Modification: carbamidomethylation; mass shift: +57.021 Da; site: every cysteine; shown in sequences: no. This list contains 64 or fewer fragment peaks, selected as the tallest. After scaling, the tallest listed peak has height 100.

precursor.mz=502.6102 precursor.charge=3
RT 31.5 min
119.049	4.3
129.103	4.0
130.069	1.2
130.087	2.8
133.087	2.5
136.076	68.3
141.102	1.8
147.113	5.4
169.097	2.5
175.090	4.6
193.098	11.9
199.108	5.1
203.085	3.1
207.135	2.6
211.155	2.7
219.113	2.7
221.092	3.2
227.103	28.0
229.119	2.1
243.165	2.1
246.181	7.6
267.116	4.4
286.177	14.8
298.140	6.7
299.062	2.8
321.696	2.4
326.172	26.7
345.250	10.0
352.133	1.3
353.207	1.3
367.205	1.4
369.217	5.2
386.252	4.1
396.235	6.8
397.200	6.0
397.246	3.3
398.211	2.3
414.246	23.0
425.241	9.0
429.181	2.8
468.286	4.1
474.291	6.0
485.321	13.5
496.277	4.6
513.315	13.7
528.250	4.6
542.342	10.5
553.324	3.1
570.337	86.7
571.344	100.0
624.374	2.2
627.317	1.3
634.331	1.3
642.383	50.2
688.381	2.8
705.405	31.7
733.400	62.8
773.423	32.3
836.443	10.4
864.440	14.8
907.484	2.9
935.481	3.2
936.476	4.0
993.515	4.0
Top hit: RVGTVGYMAPEVVK
P(correct): 0.99
Other contenders: n/a
Modified residues: none
Theoretical neutral mass: 1504.8072 Da
Error: +1.1 ppm
Backbone bonds with an ion: 10 of 13
Source protein: G protein-coupled receptor kinase 6 (GRK6, P43250)
Protein positions: 345-358
Taxon: Homo sapiens
Peaks accounted for:
  129.103 y(1)-H2O
  130.087 y(1)-NH3
  136.076 imm. Y
  141.102 int. AP-CO
  147.113 y(1)
  169.097 int. AP
  175.090 int. MA-CO
  193.098 int. GY-CO
  199.108 int. PE-CO
  203.085 int. MA
  221.092 int. GY
  227.103 int. PE
  229.119 int. EV
  246.181 y(2)
  286.177 y(5)(2+)
  298.140 int. APE
  321.696 y(6)(2+)
  326.172 int. PEV
  345.250 y(3)
  352.133 int. GYM
  367.205 b(7)(2+)
  386.252 a(4)
  396.235 b(4)-H2O
  414.246 b(4)
  425.241 int. PEVV
  429.181 int. MAPE
  474.291 y(4)
  485.321 a(5)
  513.315 b(5)
  542.342 a(6)
  570.337 b(6)
  571.344 y(5)
  624.374 y(6)-H2O
  642.383 y(6)
  705.405 a(7)
  733.400 b(7)
  773.423 y(7)
  836.443 a(8)
  864.440 b(8)
  907.484 a(9)
  935.481 b(9)
  993.515 y(9)

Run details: The sample analysed here came from Homo sapiens. The peptide ions were fragmented by HCD.